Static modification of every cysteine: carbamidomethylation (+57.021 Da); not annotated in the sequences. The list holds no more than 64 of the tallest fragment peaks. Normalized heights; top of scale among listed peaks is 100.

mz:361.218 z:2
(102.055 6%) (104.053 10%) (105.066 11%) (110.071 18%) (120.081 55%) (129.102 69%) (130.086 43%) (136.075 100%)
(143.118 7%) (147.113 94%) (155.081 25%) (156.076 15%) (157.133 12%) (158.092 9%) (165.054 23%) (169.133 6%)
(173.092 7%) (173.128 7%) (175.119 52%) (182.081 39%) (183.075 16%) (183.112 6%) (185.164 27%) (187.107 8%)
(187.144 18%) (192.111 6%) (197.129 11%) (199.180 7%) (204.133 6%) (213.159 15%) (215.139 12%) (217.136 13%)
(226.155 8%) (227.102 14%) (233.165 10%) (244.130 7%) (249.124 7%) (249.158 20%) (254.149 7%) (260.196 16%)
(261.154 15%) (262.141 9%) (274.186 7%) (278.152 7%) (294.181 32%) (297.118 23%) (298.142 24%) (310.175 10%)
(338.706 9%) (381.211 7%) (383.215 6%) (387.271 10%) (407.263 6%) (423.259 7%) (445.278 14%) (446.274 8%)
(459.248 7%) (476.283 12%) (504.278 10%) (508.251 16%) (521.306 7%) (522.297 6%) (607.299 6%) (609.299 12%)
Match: YIALGGK (confidence 0.90)
Modifications: none | Elemental formula: C34H56N8O9 | Bond coverage: 4 of 6 | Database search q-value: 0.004 | Measured neutral mass: 720.421 Da | Stretches of unproven order: Y1-I2, A3-L4
Fragment ions: 129.102 y1-H2O, 130.086 y1-NH3, 136.075 Imm-Y, 147.113 y1, 187.107 y2-NH3, 204.133 y2, 244.130 y3-NH3, 249.158 a2, 261.154 y3, 445.278 y5

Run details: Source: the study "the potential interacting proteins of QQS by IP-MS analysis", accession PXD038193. Sample from Arabidopsis thaliana. Recorded for this sample: material: anthers; time: flower stage 12-15; genotype: QQS overexpression (35S:QQS-GFP); extract: anti-GFP immunoprecipitation. Digestion: trypsin. Note that the data were acquired on LTQ with HCD fragmentation.